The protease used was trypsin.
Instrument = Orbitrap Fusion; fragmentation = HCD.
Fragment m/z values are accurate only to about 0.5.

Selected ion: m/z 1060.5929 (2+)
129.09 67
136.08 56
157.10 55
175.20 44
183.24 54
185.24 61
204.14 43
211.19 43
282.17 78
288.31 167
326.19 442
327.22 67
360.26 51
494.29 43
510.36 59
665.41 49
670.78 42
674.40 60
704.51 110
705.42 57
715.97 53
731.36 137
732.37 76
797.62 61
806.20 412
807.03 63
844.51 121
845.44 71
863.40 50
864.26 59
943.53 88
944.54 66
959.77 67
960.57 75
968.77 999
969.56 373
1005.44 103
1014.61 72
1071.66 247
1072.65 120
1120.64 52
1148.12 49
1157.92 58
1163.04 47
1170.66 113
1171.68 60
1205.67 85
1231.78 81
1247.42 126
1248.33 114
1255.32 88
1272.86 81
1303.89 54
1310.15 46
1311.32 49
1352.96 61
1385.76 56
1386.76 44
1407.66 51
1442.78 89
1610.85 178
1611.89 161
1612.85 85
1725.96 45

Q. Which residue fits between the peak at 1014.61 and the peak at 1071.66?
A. Observed difference: 57.05. Matching residue: glycine (G). Residue mass: 57.02.

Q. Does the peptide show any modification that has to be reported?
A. Negative.

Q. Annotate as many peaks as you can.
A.
175.20  y(1)
288.31  y(2)
674.40  y(6)
731.36  y(7)
844.51  y(8)
943.53  y(9)
1014.61  y(10)
1071.66  y(11)
1170.66  y(12)
1385.76  y(14)
1442.78  y(15)
1610.85  y(17)
806.20  y(17)^2+
1725.96  y(18)
863.40  y(18)^2+
968.77  y(20)^2+
185.24  b(2)
282.17  b(3)
510.36  b(5)
732.37  y(7) M+1
845.44  y(8) M+1
944.54  y(9) M+1
1072.65  y(11) M+1
1171.68  y(12) M+1
1386.76  y(14) M+1
1611.89  y(17) M+1

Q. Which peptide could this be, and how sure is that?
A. ALPLDPAGNTVGAVIGSALDLR
Confidence: very strong, 99%
Runners-up: -